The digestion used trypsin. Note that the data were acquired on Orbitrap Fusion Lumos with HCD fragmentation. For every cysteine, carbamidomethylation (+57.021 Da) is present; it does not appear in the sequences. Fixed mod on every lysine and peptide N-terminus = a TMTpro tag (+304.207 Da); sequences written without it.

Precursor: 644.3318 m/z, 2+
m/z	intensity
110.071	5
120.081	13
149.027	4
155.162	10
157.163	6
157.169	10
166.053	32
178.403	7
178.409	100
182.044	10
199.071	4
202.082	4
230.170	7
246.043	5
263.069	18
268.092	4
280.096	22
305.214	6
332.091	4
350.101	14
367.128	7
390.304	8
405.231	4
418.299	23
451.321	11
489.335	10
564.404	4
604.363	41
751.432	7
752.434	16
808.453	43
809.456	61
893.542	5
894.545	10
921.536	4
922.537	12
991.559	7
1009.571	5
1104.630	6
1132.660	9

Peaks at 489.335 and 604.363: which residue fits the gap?
The gap amounts to 115.028; the matching residue is aspartate (D) at residue mass 115.027.

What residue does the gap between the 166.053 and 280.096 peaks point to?
The residue mass of asparagine (N) is 114.043, which matches the gap of 114.043.

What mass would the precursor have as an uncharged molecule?
Neutral mass = 2 × (m/z − 1.00728) = 1286.649 Da.

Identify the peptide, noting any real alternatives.
IADFGLSNM(ox)
Certainty: secure
Runners-up: none

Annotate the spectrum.
y1 = 166.053 | y2 = 280.096 | y3 = 367.128 | b1 = 418.299 | b2 = 489.335 | b3 = 604.363 | b4 = 751.432 | b5 = 808.453 | b6 = 921.536 | y2-17 = 263.069 | y3-17 = 350.101 | a1 = 390.304 | a6 = 893.542 | internal SN = 202.082 | imm. F = 120.081 | tag ion = 305.214

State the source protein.
5'-AMP-activated protein kinase catalytic subunit alpha-2 (PRKAA2, P54646), residues 155 to 163; number of other genes with the same peptide: 1.

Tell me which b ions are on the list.
b1, b2, b3, b4, b5 and b6.